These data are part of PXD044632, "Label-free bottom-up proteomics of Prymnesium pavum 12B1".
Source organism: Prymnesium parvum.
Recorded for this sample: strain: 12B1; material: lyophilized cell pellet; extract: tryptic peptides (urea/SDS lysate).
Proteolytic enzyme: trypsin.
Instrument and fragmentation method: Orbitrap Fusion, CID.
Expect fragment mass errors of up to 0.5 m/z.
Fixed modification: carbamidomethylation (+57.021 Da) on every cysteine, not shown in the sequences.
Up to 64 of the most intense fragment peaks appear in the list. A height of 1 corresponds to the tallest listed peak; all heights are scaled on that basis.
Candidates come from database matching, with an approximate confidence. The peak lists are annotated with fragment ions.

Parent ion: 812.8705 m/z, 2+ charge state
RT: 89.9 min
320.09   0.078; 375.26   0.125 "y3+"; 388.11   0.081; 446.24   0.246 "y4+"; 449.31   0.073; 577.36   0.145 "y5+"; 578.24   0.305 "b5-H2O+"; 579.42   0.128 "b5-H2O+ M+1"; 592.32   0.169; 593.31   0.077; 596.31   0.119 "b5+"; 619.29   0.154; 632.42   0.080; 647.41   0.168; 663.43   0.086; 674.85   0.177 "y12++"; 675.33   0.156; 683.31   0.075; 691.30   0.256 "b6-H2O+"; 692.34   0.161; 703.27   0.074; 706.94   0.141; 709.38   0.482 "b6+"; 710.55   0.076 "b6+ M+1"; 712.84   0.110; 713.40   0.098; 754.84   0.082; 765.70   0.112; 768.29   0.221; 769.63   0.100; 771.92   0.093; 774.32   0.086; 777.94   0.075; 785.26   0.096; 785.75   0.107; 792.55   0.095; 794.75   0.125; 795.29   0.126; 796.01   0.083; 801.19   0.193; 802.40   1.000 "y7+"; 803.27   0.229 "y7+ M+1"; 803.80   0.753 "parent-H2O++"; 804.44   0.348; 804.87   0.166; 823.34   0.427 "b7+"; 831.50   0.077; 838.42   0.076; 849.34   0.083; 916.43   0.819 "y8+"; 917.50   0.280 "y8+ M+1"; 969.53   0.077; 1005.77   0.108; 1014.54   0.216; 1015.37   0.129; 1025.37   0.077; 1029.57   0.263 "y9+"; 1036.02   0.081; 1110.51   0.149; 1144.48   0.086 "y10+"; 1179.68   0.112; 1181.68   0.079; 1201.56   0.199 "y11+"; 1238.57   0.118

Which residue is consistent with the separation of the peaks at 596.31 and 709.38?
The spacing comes out at 113.07. That corresponds to leucine or isoleucine (L/I), residue mass 113.08.

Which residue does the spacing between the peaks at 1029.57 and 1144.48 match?
The gap equals 114.91 and corresponds to aspartate (D), which has a residue mass of 115.03.

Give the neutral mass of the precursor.
In daltons, 1623.726, from (m/z − 1.00728) × 2.

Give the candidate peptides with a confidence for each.
EFFGDINPQMAEAR
Conf.: confident, 99%

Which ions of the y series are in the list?
y3, y4, y5, y7, y8, y9, y10, y11 and y12.